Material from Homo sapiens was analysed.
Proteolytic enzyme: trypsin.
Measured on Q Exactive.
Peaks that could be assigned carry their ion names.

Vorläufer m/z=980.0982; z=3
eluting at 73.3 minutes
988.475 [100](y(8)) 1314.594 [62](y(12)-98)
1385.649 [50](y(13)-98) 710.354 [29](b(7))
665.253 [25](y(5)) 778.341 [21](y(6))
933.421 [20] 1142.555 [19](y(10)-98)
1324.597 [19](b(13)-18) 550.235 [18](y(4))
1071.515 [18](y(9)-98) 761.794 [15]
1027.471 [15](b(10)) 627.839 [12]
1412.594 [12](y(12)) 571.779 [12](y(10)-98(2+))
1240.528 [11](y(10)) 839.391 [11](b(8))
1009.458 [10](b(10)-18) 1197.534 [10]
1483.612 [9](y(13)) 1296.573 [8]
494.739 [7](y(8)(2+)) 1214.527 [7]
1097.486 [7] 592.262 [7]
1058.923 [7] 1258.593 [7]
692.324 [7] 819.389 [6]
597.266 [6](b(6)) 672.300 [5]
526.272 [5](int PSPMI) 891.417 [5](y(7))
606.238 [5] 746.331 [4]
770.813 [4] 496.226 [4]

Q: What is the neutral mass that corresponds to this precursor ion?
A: 2937.273 Da, i.e. (m/z − 1.00728) × 3.

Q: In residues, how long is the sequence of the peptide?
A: The peptide is 27 residues long.

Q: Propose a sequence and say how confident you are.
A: PSPSPMIESTPMSIAGDAT(+79.97)PLLDEMDR [99%]

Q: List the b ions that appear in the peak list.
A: b6, b7, b8 and b10.

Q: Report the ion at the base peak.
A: Identity of m/z 988.475: y(8) - the last 8 residues (PLLDEMDR), charge 1+.

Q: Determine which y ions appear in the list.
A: y4, y5, y6, y7, y8, y10, y12 and y13.

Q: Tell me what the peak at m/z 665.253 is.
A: Assignment for m/z 665.253: y(5), i.e. the last 5 residues (DEMDR), charge 1+.